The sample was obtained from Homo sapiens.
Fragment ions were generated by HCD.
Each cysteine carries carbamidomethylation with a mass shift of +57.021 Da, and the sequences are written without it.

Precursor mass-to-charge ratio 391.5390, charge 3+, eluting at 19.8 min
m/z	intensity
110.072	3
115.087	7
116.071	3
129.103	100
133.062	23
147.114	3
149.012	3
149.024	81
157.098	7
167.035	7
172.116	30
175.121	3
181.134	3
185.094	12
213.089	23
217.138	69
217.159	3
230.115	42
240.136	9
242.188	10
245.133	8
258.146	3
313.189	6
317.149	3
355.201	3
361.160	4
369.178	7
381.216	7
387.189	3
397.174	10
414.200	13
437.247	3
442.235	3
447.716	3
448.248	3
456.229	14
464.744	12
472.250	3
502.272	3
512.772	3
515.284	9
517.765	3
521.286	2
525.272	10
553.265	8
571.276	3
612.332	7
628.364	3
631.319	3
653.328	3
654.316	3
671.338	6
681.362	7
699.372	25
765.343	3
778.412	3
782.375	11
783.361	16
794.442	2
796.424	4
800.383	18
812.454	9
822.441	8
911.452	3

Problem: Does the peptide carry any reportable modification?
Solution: No modification to report.

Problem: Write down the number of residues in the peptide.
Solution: 10 residues.

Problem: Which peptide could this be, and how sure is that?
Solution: MIKEEKPSPN
P(correct): 99%
Other possibilities: none in contention

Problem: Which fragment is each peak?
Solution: y1 133.06, int(PS-28) 157.10, int(PS) 185.09, y2-17 213.09, a2 217.14, y2 230.12, int(KE-18) 240.14, int(IK) 242.19, b2 245.13, int(KE) 258.15, int(KPS) 313.19, y3 317.15, int(EKP) 355.20, int(KEE-18) 369.18, int(KEE) 387.19, y4-17 397.17, y4 414.20, int(EKPS) 442.24, y8-17^2 456.23, y8^2 464.74, b8^2 472.25, b4 502.27, y9-17^2 512.77, int(KEEK) 515.28, y9^2 521.29, y5-17 525.27, b5 631.32, y6-18 653.33, y6-17 654.32, y6 671.34, y7-18 782.38, y7-17 783.36, y7 800.38, y8-17 911.45